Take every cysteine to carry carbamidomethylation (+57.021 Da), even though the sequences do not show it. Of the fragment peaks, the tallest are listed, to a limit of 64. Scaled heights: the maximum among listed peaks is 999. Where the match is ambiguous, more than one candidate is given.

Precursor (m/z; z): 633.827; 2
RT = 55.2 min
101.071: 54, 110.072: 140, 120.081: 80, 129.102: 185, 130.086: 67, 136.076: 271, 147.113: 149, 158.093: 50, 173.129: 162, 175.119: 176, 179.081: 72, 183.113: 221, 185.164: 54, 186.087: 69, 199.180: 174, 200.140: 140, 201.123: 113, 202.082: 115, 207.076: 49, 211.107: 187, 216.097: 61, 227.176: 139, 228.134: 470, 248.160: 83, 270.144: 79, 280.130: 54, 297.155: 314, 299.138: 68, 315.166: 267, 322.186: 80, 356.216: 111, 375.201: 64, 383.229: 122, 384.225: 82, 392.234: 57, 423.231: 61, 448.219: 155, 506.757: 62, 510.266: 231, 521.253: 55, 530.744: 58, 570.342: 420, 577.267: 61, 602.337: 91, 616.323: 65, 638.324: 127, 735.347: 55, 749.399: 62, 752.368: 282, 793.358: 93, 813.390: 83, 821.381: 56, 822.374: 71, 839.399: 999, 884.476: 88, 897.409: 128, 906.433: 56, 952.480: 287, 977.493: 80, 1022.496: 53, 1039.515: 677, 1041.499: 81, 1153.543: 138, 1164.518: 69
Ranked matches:
1) LNSLSNQSTFR, probability 0.99
Modifications: none
Molecular formula: C53H87N17O19
Calculated monoisotopic mass: 1265.6364 Da
Measured neutral mass: 1265.639 Da
Order taken from the database: L1-N2
Labelled peaks:
101.071: 54 Imm-Q, 110.072: 140 unknown, 120.081: 80 Imm-F, 129.102: 185 unknown, 130.086: 67 unknown, 136.076: 271 unknown, 147.113: 149 unknown, 158.093: 50 y1-NH3, 173.129: 162 internal-SL-CO, 175.119: 176 y1, 179.081: 72 unknown, 183.113: 221 internal-SL-H2O, 185.164: 54 unknown, 186.087: 69 unknown, 199.180: 174 unknown, 200.140: 140 a2, 201.123: 113 internal-SL, 202.082: 115 internal-NS, 207.076: 49 unknown, 211.107: 187 b2-NH3, 216.097: 61 internal-QS, 227.176: 139 unknown, 228.134: 470 b2, 248.160: 83 unknown, 270.144: 79 unknown, 280.130: 54 unknown, 297.155: 314 b3-H2O, 299.138: 68 unknown, 315.166: 267 b3, 322.186: 80 y2, 356.216: 111 unknown, 375.201: 64 unknown, 383.229: 122 unknown, 384.225: 82 unknown, 392.234: 57 unknown, 423.231: 61 y3, 448.219: 155 unknown, 506.757: 62 unknown, 510.266: 231 y4, 521.253: 55 unknown, 530.744: 58 unknown, 570.342: 420 unknown, 577.267: 61 unknown, 602.337: 91 unknown, 616.323: 65 unknown, 638.324: 127 y5, 735.347: 55 y6-NH3, 749.399: 62 unknown, 752.368: 282 y6, 793.358: 93 unknown, 813.390: 83 unknown, 821.381: 56 y7-H2O, 822.374: 71 y7-NH3, 839.399: 999 y7, 884.476: 88 unknown, 897.409: 128 unknown, 906.433: 56 unknown, 952.480: 287 y8, 977.493: 80 unknown, 1022.496: 53 y9-NH3, 1039.515: 677 y9, 1041.499: 81 unknown, 1153.543: 138 unknown, 1164.518: 69 unknown

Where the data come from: The digesting enzyme was trypsin. Peptides were fragmented with HCD.